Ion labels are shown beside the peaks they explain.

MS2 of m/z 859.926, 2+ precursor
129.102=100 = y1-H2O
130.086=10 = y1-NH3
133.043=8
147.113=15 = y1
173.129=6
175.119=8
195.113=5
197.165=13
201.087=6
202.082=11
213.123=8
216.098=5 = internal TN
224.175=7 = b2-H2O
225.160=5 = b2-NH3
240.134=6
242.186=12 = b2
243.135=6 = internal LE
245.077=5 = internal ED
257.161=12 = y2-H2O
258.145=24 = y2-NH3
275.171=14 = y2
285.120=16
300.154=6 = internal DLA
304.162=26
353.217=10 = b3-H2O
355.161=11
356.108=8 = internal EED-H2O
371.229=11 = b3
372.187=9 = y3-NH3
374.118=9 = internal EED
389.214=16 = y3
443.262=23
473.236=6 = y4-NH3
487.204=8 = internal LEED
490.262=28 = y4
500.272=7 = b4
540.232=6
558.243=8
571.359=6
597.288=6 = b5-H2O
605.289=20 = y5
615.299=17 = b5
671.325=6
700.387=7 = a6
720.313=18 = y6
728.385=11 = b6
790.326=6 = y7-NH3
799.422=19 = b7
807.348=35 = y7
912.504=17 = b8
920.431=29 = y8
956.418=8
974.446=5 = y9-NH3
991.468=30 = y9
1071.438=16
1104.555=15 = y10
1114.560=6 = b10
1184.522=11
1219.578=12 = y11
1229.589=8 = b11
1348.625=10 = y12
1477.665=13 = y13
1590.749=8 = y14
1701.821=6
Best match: KLEEDLALSDDTNQK
Confidence in the match: 0.99
Molecular formula: C71H119N19O30
Calculated mass: 1717.8370 Da
Share of listed intensity explained: 75%
Residues whose order the peaks leave open: none

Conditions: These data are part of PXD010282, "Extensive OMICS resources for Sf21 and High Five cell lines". The study's record names Spodoptera frugiperda and Trichoplusia ni. The sample: strain: Sf21; material: cells; extract: tryptic peptides, high pH reversed-phase prefractionated; method: MaxQuant Andromeda peak list, HCD FTMS. The digestion used trypsin. The peak lists were processed by MaxQuant, which moves fragments of known charge to their 1+ m/z.